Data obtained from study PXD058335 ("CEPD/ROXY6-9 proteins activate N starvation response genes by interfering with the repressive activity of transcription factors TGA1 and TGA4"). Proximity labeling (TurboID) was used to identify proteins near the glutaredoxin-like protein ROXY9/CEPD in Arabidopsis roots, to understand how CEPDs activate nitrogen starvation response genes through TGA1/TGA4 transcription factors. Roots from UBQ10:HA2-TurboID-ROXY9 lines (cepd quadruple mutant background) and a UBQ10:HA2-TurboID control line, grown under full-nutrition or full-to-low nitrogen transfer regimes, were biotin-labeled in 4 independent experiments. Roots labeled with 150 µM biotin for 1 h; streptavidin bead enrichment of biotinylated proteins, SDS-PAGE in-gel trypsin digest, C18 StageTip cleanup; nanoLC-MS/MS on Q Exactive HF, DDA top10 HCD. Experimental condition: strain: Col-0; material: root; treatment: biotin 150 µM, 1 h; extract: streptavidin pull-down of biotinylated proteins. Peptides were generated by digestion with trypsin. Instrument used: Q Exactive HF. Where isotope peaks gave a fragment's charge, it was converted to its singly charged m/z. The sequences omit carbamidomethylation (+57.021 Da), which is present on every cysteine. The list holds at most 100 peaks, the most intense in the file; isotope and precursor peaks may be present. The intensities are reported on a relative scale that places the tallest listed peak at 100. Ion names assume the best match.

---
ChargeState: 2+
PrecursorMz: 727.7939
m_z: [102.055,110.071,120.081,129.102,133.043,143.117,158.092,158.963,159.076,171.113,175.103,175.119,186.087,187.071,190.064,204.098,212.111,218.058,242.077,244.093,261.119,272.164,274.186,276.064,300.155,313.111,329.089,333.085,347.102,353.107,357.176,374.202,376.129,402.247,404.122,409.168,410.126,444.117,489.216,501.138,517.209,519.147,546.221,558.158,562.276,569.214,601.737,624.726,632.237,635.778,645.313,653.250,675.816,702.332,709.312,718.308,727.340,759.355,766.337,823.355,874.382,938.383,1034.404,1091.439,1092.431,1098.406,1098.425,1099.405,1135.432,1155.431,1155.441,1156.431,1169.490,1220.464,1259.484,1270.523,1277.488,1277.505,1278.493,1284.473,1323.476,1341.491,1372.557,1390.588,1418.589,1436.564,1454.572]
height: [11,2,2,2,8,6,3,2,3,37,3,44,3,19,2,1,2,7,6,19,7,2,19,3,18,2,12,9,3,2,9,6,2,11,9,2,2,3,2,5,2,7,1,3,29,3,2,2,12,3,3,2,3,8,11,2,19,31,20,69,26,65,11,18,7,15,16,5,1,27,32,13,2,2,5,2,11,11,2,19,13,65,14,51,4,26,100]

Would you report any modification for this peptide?
Yes, report oxidation on M9.

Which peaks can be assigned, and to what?
175.119 -> y1 +R, 274.186 -> y2 +V, 402.247 -> y3 +Q, 562.276 -> y4 +C, 709.312 -> y5 +M(ox), 766.337 -> y6 +G, 823.355 -> y7 +G, 938.383 -> y8 +D, 1098.406 -> y9 +C, 1155.431 -> y10 +G, 1284.473 -> y11 +E, 1341.491 -> y12 +G, 171.113 -> b2 +IG, 300.155 -> b3 +E, 357.176 -> b4 +G, 517.209 -> b5 +C, 632.237 -> b6 +D, 158.092 -> y1-17, 645.313 -> y5-64, 702.332 -> y6-64, 759.355 -> y7-64, 874.382 -> y8-64, 1091.439 -> y10-64, 569.214 -> y10-18^2, 1277.505 -> y12-64, 1323.476 -> y12-18, 143.117 -> a2, 272.164 -> a3, 489.216 -> a5, 1454.572 -> parent, 159.076 -> internal-GE-28, 187.071 -> internal-GE, 190.064 -> internal-GC-28, 218.058 -> internal-GC, 244.093 -> internal-GEG, 276.064 -> internal-CD, 329.089 -> internal-EGC-18, 333.085 -> internal-GCD, 347.102 -> internal-EGC, 404.122 -> internal-GEGC, 102.055 -> immonium E, 133.043 -> immonium C(cam), 1099.405 -> y9 M+1, 1156.431 -> y10 M+1

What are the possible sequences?
IGEGCDGGM(ox)CQVR
Assignment confidence: near certain

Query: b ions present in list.
b2, b3, b4, b5 and b6.

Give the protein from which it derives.
Probable phosphoinositide phosphatase SAC9 (SAC9, Q7XZU0), residues 1073 to 1085 (shared; other genes: 4).

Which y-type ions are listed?
y1, y2, y3, y4, y5, y6, y7, y8, y9, y10, y11 and y12.